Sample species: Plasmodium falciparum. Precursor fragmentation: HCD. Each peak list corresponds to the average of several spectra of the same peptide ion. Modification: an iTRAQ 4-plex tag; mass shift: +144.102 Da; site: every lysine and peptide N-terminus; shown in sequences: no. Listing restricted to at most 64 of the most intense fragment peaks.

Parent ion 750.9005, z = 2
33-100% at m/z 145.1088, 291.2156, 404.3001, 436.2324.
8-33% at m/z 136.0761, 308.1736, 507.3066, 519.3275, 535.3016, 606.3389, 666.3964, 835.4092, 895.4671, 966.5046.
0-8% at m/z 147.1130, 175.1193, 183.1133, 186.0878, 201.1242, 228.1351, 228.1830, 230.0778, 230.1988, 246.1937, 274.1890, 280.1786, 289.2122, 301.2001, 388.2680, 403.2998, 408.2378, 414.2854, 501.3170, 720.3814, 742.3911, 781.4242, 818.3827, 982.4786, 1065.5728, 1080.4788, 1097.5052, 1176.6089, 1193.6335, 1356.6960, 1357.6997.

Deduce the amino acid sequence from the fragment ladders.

The precursor, m/z 750.9005 with charge state 2+, has neutral mass 1499.786 Da.

We read the y series from the C-terminus, starting from water plus a proton (19.018):
y1 291.2156: +272.1978 = K(+144.10)
y2 404.3001: +113.0845 = L/I
y3 519.3275: +115.0274 = D
y4 666.3964: +147.0689 = F
y5 781.4242: +115.0278 = D
y6 895.4671: +114.0429 = N
y7 966.5046: +71.0375 = A
y8 1065.5728: +99.0682 = V
y9 1193.6335: +128.0607 = Q
Step from the final y ion to the whole peptide (MH+): 307.16 = Y with the terminal +144.10

The b series goes from the N-terminus, and its starting value is a proton (1.007):
b1 308.1736: +307.1663 = Y with the terminal +144.10
b2 436.2324: +128.0588 = Q
b3 535.3016: +99.0692 = V
b4 606.3389: +71.0373 = A
b5 720.3814: +114.0425 = N
b6 835.4092: +115.0278 = D
b7 982.4786: +147.0694 = F
b8 1097.5052: +115.0266 = D
(MH+ - H2O) less the final b ion: 385.28 = a gap that may be K(+144.10) + L/I (this step gives no order)

Peptide matched to the spectrum: YQVANDFDIK, computed mass 1499.786 Da. The ladders do not distinguish L from I.

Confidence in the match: 99%
Assignments: imm Y = 136.0761, intact tag = 145.1088, int. AN = 186.0878, int. QV = 228.1351, int. ND = 230.0778, y1-NH3+ = 274.1890, a1+ = 280.1786, y1+ = 291.2156, b1+ = 308.1736, y2+ = 404.3001, a2+ = 408.2378, b2+ = 436.2324, y3-H2O+ = 501.3170, a3+ = 507.3066, y3+ = 519.3275, b3+ = 535.3016, b4+ = 606.3389, y4+ = 666.3964, b5+ = 720.3814, p-NH3++ = 742.3911, y5+ = 781.4242, b6-NH3+ = 818.3827, b6+ = 835.4092, y6+ = 895.4671, y7+ = 966.5046, b7+ = 982.4786, y8+ = 1065.5728, b8-NH3+ = 1080.4788, b8+ = 1097.5052, y9-NH3+ = 1176.6089, y9+ = 1193.6335